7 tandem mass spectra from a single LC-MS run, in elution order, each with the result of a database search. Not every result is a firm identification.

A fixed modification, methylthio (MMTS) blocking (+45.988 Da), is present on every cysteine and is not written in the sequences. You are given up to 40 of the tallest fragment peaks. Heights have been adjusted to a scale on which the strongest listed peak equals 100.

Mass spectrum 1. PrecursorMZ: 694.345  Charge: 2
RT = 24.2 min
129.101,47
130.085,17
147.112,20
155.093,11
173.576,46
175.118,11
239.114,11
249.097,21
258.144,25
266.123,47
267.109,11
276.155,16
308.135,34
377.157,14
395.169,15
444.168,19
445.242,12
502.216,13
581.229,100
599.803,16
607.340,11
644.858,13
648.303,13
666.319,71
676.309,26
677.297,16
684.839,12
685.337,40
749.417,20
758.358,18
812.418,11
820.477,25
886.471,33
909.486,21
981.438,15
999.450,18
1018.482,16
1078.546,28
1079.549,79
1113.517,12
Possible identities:
1. EN[Deamidated]KEHAAAFIEK (prob. 95%)
Fragment matches:
  129.101 y1-H2O
  130.085 y1-NH3
  147.112 y1
  258.144 y2-H2O
  276.155 y2
  502.216 b4
  607.340 y5
  685.337 parent-H2O^2
  749.417 y7
  886.471 y8
  981.438 b9-H2O
  999.450 b9

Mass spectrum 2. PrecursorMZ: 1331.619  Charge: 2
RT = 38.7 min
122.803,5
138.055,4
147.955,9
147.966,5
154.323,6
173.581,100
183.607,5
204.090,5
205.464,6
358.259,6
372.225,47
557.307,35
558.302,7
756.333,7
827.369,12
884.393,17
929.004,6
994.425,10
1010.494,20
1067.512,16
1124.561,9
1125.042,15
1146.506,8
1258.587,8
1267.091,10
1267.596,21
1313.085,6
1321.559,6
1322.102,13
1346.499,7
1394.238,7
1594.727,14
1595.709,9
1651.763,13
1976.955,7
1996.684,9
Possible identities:
1. EELEPELLGGPREDCPGAGGTAVYR as its M+1 isotope (prob. 45%)
2. another sequence or form (prob. 55%)
Fragment matches:
  1010.494 b9
  1067.512 b10
  1322.102 parent-H2O^2
  1594.727 y15
  1651.763 y16

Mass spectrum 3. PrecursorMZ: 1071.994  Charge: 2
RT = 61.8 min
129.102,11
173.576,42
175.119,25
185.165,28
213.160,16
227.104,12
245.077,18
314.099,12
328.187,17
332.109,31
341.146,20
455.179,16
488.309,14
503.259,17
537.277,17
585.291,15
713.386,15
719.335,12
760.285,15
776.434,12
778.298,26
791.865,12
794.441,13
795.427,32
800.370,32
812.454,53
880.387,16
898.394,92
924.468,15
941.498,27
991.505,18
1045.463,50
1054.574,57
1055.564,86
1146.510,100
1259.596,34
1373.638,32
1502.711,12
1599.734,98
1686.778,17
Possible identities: unknown

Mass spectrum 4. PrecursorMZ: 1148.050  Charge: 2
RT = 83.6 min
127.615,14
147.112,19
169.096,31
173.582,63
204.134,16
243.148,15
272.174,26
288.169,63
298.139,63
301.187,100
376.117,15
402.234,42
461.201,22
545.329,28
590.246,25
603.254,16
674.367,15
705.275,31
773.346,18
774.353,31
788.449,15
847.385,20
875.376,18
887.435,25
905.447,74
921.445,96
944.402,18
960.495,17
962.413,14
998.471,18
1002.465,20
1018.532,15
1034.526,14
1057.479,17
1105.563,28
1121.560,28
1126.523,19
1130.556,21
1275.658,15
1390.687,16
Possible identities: unknown

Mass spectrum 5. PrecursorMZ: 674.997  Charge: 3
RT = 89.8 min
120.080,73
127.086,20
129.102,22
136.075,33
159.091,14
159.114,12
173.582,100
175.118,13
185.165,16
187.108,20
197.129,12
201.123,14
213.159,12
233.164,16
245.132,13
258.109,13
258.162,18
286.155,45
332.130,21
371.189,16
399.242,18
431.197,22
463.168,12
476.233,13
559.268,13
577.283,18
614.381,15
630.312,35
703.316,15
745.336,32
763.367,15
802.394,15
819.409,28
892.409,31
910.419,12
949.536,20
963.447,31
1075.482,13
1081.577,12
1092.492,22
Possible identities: none found

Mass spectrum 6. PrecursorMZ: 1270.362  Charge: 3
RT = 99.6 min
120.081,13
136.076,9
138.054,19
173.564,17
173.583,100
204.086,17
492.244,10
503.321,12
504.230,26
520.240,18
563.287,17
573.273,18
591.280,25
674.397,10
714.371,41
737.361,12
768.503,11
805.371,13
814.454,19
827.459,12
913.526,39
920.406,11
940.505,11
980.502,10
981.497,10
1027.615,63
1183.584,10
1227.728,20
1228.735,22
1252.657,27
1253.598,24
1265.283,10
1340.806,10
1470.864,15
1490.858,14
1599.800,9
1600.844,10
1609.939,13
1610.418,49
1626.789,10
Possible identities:
1. N[Deamidated]SFGLAPAAPLQVHVPLSPNQTVEISLPLNTVGSVLK (prob. 55%)
2. another sequence or form (prob. 45%)
Fragment matches:
  120.081 immonium F
  492.244 a5
  503.321 y5
  520.240 b5
  573.273 b6-H2O
  591.280 b6
  674.397 internal PLQVHV
  913.526 y9-NH3
  940.505 b19-H2O^2
  1027.615 y10
  1227.728 y12
  1228.735 y12 13C
  1340.806 y13
  1600.844 b16
  1609.939 y31^2

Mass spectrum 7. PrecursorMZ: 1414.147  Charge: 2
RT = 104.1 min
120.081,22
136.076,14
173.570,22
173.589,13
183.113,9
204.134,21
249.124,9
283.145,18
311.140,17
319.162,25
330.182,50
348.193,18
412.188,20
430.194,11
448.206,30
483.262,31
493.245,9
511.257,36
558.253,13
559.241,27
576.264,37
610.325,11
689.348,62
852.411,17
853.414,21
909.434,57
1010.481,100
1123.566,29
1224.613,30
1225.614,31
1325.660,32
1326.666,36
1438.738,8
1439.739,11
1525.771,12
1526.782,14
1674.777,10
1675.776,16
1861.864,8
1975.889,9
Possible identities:
1. VTFYVNEN[Deamidated]GQCSLTTITGYLQEDGK (prob. 50%)
2. VTFYVNENGQCSLTTITGYLQEDGK as its M+1 isotope (prob. 40%)
Fragment matches, taking the likeliest candidate:
  120.081 immonium F
  136.076 immonium Y
  183.113 b2-H2O
  204.134 y2
  249.124 internal TF
  283.145 internal FY-CO
  311.140 internal FY
  319.162 y3
  330.182 b3-H2O
  348.193 b3
  412.188 internal TFY
  430.194 y4-H2O
  448.206 y4
  483.262 a4
  493.245 b4-H2O
  511.257 b4
  558.253 y5-H2O
  559.241 y5-NH3
  576.264 y5
  610.325 b5
  689.348 y6
  852.411 y7
  853.414 b7
  909.434 y8
  1010.481 y9
  1123.566 y10
  1224.613 y11
  1225.614 y11 13C
  1325.660 y12
  1326.666 y12 13C
  1438.738 y13
  1439.739 y13 13C
  1525.771 y14
  1526.782 y14 13C
  1674.777 y15
  1675.776 y15 13C
  1975.889 b18

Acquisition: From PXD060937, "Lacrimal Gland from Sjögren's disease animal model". The sample is from Mus musculus. Enzymatic digestion was performed using trypsin. Spectra were recorded on Orbitrap Fusion ETD using HCD fragmentation.